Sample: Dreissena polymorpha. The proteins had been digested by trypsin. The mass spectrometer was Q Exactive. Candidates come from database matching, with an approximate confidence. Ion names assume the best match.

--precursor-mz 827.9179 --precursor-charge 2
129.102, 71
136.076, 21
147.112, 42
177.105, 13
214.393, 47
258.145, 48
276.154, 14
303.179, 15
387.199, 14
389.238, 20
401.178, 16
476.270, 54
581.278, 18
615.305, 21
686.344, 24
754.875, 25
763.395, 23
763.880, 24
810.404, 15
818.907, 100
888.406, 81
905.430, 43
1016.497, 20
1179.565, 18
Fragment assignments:
m/z 147.112: y1+ +K
m/z 276.154: y2+ +E
m/z 389.238: y3+ +L
m/z 476.270: y4+ +S
m/z 763.395: y13++
m/z 401.178: b3+ +ERD
m/z 615.305: b5+ +TL
m/z 686.344: b6+ +A
m/z 888.406: b8+ +SD
m/z 1016.497: b9+ +K
m/z 1179.565: b10+ +Y
m/z 129.102: y1-H2O+
m/z 258.145: y2-H2O+
m/z 581.278: b10-H2O++
m/z 818.907: p-H2O++
m/z 136.076: immonium Y
Proposed sequence: ERDTLASDKYSLEK, probability 99%
Modifications: none
Calculated monoisotopic mass: 1653.8210 Da
Precursor error: +0.2 ppm
Explained intensity: 75%
Bond coverage: 10 of 13
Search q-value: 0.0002
Observed mass: 1653.821 Da